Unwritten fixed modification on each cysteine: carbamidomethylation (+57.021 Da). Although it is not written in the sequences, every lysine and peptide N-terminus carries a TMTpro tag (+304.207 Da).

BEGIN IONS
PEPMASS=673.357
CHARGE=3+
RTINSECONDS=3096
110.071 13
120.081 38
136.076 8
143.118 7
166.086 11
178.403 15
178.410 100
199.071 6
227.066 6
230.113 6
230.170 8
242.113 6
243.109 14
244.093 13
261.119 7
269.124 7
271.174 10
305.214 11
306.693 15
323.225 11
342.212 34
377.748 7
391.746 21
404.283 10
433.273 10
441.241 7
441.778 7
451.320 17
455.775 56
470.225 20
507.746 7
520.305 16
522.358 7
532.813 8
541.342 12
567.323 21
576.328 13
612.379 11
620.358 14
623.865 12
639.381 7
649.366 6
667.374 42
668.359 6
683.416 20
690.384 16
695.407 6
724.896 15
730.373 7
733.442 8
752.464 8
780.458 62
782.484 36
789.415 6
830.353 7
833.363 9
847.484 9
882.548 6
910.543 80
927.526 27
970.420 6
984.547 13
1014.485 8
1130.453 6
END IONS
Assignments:
imm. H	110.07
imm. F	120.08
y1	166.09
int PGS	242.11
b2 2+	271.17
whole tag	305.21
b3 2+	306.69
b4 2+	342.21
b5 2+	391.75
b1	404.28
b6 2+	455.78
int PGSLD	470.23
b8 2+	532.81
b2	541.34
b9-H2O 2+	567.32
b9 2+	576.33
b3	612.38
b10-H2O 2+	623.87
b4	683.42
b11 2+	690.38
b12-H2O 2+	724.90
b5	782.48
b13-H2O 2+	789.42
a6	882.55
b6	910.54
Suggested sequence: VHAAVQPGSLDSESGIF
Certainty: 99%
PTMs: only the fixed ones
Formula: C83[13C]7H141N21[15N]2O29
Bonds covered: 10 of 16
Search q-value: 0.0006
Source protein: Pleiotropic regulator 1 (PLRG1, O43660)
Taxon: Homo sapiens
Precursor neutral mass: 2017.049 Da
Termini: one end was not made by the enzyme
Residues whose order the peaks leave open: P7-G8, L10-D11, S12-I16

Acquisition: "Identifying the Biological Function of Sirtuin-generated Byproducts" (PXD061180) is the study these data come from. Sample from Homo sapiens. Experimental condition: strain: HCT116; material: cell lysate; extract: soluble fraction after 48-58 °C heat gradient; multiplexed treatments: water control, O-acetyl-ADP-ribose, ADP-ribose, nicotinamide, NAD, AMP (1 mM each). The digest was prepared with trypsin. Instrument = Orbitrap Fusion Lumos; fragmentation = HCD.